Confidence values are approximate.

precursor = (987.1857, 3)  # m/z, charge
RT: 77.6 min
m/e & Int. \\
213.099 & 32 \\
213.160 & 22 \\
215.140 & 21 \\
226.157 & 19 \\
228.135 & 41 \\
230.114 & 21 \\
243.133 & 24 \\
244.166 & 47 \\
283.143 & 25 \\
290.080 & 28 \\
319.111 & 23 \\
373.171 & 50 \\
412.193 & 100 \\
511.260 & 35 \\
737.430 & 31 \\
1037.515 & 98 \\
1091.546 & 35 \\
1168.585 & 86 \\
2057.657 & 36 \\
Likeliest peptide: VQVEHTITEMITGVDIVQTQILVAQGH
P(correct): 90%
Runners-up: none close
PTMs: none | Chemical formula: C129H215N35O42S | Theoretical neutral mass: 2958.5485 Da | Precursor error: -4.5 ppm | Matched intensity: 69% | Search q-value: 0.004 | Species: Bacillus subtilis | Cleavage: one end was not made by the enzyme | Order not shown by the fragments: V1-Q2, V3-E9, I11-Q20, A24-Q25, G26-H27
Interpreted peaks: 213.099 = y2, 213.160 = IV internal, 215.140 = TI internal, 228.135 = b2, 230.114 = QT internal, 373.171 = TGVD internal, 412.193 = y4, 511.260 = y5, 737.430 = y7, 1037.515 = b9, 1168.585 = b10

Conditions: Sample: Bacillus subtilis. Experimental condition: extract: phosphopeptide enrichment. Proteins were cut into peptides with trypsin. Data were collected on TripleTOF 5600.